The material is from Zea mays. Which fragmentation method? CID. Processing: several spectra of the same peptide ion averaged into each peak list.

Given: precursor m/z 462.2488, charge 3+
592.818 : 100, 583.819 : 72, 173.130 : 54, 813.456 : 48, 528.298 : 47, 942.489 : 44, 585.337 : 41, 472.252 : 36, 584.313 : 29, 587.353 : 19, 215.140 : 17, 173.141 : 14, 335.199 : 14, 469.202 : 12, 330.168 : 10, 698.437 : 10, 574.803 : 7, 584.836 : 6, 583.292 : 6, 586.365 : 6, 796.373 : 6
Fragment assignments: y3 +TSK = 335.20, y4 +H = 472.25, y5 +L = 585.34, y6 +L = 698.44, y7 +D = 813.46, y8 +E = 942.49, y9^2 +L = 528.30, y10^2 +E = 592.82, b3 +SLE = 330.17, y10-18^2 = 583.82, y10-17^2 = 584.31, a2 = 173.13
Rank 1: SLELEDLLHTSK
Est. probability: 99%
Theoretical neutral mass: 1383.7246 Da
Matched intensity: 84%
Bonds covered: 8 of 11